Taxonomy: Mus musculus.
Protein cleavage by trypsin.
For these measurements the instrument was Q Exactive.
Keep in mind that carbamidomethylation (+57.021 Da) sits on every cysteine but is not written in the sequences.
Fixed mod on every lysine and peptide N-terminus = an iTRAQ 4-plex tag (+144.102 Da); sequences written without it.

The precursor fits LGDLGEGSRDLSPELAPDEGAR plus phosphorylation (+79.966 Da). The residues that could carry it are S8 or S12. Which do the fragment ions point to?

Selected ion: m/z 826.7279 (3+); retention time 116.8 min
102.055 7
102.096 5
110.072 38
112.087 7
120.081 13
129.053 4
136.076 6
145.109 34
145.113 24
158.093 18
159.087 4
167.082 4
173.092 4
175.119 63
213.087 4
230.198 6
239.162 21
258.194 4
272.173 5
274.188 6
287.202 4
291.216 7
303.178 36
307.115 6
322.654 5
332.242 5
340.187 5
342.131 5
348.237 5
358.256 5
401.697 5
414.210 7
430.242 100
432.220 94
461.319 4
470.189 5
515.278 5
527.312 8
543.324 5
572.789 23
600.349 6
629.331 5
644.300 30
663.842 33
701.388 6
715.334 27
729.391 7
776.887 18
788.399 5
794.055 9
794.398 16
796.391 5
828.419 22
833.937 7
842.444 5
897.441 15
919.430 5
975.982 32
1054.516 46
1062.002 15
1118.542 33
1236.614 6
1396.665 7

The ion evidence from b_9 2+ at 515.278, b_10 2+ at 572.789 and b_11 2+ at 629.331 matches a modified S12 and not a modification on S8. The site of modification is S12; the peptide is LGDLGEGSRDLS[Phospho]PELAPDEGAR.

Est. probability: 0.99
Peak assignments:
102.055	E immonium
112.087	R-NH3 immonium
145.109	intact tag
158.093	y_1-NH3
175.119	y_1
213.087	int(PD)
230.198	a_1
258.194	b_1
303.178	y_3
322.654	y_6 2+
340.187	int(PEL)
342.131	int(PDE)
414.210	y_4-H2O
430.242	b_3
432.220	y_4
470.189	int(PDEGA)
515.278	b_9 2+
543.324	b_4
572.789	b_10 2+
600.349	b_5
629.331	b_11 2+
644.300	y_6
663.842	b_12-H3PO4 2+
715.334	y_7
729.391	b_6
776.887	b_14-H3PO4 2+
828.419	y_8
919.430	y_18-H3PO4 2+
975.982	y_19-H3PO4 2+
1054.516	y_10
1062.002	y_21-H3PO4 2+
1236.614	y_12-H3PO4